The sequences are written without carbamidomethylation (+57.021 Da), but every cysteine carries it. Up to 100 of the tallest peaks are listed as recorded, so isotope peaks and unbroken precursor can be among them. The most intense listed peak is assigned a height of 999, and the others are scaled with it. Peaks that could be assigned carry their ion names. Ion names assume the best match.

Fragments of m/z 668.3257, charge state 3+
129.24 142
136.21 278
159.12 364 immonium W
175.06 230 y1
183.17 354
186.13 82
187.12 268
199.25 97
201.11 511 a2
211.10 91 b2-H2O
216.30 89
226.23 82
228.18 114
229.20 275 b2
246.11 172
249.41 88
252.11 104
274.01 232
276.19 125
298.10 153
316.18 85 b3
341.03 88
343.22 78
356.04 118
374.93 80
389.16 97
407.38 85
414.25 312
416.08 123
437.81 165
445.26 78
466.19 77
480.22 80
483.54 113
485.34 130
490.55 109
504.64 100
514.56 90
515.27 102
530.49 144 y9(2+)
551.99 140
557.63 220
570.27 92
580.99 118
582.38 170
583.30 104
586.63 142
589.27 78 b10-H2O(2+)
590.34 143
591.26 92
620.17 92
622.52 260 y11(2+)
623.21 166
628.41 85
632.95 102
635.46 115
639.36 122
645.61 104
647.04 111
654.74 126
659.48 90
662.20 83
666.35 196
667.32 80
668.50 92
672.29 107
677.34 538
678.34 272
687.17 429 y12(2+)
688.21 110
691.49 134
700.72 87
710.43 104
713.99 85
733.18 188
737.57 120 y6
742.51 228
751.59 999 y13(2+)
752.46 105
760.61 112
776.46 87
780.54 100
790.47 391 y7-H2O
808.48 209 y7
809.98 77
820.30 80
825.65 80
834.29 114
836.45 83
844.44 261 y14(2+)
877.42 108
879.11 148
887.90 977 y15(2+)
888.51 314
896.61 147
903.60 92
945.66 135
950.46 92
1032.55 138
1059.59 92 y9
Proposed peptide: EVSWEEAINHAASEFKR
Probability correct: 99%
Theoretical neutral mass: 2001.9545 Da
Bonds covered: 9 of 16
Stretches of unproven order: E1-V2, A7-I8, N9-H10, A12-K16

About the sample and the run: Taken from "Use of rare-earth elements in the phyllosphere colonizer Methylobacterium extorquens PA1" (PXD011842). This sample is of Methylorubrum extorquens PA1 origin. Recorded for this sample: strain: PA1; material: bacterial cells. The digesting enzyme was trypsin. These are HCD spectra acquired on Orbitrap Fusion. Expect fragment mass errors of up to 0.5 m/z.